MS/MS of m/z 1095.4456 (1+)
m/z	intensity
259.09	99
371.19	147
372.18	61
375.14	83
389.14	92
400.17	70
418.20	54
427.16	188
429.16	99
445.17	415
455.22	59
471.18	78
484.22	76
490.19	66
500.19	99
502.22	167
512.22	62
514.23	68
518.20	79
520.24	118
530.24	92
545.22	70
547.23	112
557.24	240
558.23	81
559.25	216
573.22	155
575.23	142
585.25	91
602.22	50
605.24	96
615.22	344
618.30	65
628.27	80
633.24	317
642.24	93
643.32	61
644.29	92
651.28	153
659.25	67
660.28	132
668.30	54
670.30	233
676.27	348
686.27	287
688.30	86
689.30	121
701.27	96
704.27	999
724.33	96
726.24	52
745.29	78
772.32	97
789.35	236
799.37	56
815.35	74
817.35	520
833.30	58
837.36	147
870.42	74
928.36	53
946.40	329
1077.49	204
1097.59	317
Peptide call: EEWMGALEM 0.99
Theoretical neutral mass: 1094.4413 Da | Precursor mass error: -2.7 ppm | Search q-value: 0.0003 | Taxon: Homo sapiens | Observed mass: 1094.438 Da | Order not fixed by the main ion series: none
What each peak is: 520.24 = y5, 651.28 = y6 +M, 837.36 = y7 +W, 259.09 = b2 +EE, 445.17 = b3 +W, 633.24 = b5 +MG, 704.27 = b6 +A, 817.35 = b7 +L, 946.40 = b8 +E, 502.22 = y5-H2O, 615.22 = b5-H2O, 686.27 = b6-H2O, 605.24 = a5, 676.27 = a6, 789.35 = a7, 371.19 = GALE internal, 375.14 = WMG internal

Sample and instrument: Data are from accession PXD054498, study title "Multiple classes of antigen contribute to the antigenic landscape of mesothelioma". The sample derives from Homo sapiens. Pleural effusion cells lysed; HLA class I complexes immunoprecipitated with W6/32 on Protein A resin, eluted with 10% acetic acid, filtered through a 5 kDa cutoff; Evosep One Whisper 20 SPD, timsTOF Pro 2 DDA with iRT peptides. The sample: material: pleural effusion cells; clinical group: epithelioid malignant pleural mesothelioma; extract: HLA class I peptides (W6/32 immunoprecipitation). A protease was not used on the sample before the peptides were measured. Analysis was carried out on Bruker Daltonics timsTOF series.